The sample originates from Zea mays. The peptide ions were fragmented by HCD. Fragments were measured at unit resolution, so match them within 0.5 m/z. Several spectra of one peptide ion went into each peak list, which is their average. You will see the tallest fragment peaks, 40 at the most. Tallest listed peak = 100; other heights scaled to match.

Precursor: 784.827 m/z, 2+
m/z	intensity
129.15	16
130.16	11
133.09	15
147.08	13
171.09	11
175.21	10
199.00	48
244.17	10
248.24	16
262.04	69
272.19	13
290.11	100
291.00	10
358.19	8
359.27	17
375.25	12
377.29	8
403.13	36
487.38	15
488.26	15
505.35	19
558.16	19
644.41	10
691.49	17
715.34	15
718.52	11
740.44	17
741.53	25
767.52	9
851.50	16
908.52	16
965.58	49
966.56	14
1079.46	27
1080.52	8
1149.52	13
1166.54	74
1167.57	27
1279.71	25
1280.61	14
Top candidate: C(cam)EISNGGC(cam)WQETK
Probability: 0.99
Close rivals: -
Mods: carbamidomethylation on C1 and carbamidomethylation on C8 | Molecular formula: C63H97N19O24S2 | Intensity explained: 78% | Bonds covered: 11 of 12 | Order taken from the database: C1-E2
What each peak is: 147.08 y_1 | 248.24 y_2 | 377.29 y_3 | 505.35 y_4 | 691.49 y_5 | 851.50 y_6 | 908.52 y_7 | 965.58 y_8 | 1079.46 y_9 | 1166.54 y_10 | 1279.71 y_11 | 290.11 b_2 | 403.13 b_3 | 718.52 b_7 | 129.15 y_1-H2O | 359.27 y_3-H2O | 487.38 y_4-H2O | 488.26 y_4-NH3 | 1149.52 y_10-NH3 | 272.19 b_2-H2O | 644.41 b_6-NH3 | 133.09 a_1 | 262.04 a_2 | 375.25 a_3 | 966.56 y_8+i | 1080.52 y_9+i | 1167.57 y_10+i | 1280.61 y_11+i